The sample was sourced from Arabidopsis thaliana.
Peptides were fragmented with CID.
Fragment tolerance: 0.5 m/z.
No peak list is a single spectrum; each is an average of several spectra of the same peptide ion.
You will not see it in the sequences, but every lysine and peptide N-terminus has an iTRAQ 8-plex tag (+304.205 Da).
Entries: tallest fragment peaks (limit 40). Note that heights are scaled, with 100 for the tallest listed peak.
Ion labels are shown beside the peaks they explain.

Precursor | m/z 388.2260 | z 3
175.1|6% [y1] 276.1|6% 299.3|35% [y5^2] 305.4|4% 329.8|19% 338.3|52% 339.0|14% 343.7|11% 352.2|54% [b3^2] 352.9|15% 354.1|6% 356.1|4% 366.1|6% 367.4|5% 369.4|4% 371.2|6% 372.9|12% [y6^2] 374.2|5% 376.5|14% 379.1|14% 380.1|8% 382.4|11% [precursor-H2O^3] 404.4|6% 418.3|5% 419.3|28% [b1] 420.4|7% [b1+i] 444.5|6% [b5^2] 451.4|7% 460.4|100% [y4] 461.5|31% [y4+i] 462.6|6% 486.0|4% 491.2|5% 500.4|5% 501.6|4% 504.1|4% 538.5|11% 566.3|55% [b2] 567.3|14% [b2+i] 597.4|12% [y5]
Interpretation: NFHALTR (95%)
Modifications: only the fixed ones
Chemical formula: C45[13C]7H83N16[15N]O13
Matched intensity: 60%
From protein: Malate dehydrogenase [NADP], chloroplastic (At5g58330, Q8H1E2)
Position in protein: 246-252
Species: Arabidopsis thaliana